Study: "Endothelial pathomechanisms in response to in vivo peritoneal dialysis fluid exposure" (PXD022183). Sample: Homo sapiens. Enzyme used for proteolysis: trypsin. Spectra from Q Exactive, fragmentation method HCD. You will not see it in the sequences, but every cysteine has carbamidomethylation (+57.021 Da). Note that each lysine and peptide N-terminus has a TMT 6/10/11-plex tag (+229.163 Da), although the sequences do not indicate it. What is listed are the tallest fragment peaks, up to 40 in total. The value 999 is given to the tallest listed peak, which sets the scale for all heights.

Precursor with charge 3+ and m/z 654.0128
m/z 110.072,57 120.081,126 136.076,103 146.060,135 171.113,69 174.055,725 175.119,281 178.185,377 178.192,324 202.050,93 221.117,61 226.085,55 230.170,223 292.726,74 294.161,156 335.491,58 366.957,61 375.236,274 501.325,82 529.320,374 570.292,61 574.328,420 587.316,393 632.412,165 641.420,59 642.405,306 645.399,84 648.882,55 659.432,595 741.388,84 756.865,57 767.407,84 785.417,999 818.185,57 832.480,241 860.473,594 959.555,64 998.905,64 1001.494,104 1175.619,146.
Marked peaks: 175.119 (y1) | 375.236 (y3) | 587.316 (y5) | 294.161 (y5++) | 785.417 (y7) | 1001.494 (y9) | 529.320 (b3) | 642.405 (b4) | 860.473 (b5) | 1175.619 (b8) | 570.292 (y5-NH3) | 767.407 (y7-H2O) | 501.325 (a3) | 832.480 (a5) | 230.170 (tag ion)
Sequence: LGELW[Dioxidation]VTDPTPDSLR
Chance of being right: 90%
Runners-up: nothing close
Modifications: dioxidation on W5
Molecular formula: C84[13C]4H139N20[15N]O29
Calculated monoisotopic mass: 1959.0152 Da
Precursor error: +0.7 ppm
Backbone bonds with an ion: 8 of 14
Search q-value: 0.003
Protein's organism: Homo sapiens
Neutral mass: 1959.017 Da
Stretches of unproven order: L1-E3, T7-D8, P9-T10, P11-D12, S13-L14